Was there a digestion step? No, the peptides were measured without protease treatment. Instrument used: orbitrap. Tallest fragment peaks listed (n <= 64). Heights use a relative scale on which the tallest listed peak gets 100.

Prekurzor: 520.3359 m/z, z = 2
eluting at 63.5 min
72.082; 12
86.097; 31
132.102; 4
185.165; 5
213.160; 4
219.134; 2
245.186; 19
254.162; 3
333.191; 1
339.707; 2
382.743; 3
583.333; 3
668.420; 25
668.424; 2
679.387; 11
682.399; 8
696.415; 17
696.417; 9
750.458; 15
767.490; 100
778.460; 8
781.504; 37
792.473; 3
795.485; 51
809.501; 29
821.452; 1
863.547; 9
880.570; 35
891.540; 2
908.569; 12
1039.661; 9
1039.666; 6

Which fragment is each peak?
72.082 -> imm. V, 86.097 -> imm. L/I, 132.102 -> y1, 245.186 -> y2, 254.162 -> b2, 339.707 -> b6-H2O++, 583.333 -> b5, 668.420 -> a6, 679.387 -> b6-NH3, 696.415 -> b6, 767.490 -> a7, 778.460 -> b7-NH3, 795.485 -> b7, 880.570 -> a8, 891.540 -> b8-NH3, 908.569 -> b8, 1039.666 -> parent

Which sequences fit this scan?
RPKSNIVLL
Confidence in the match: 0.99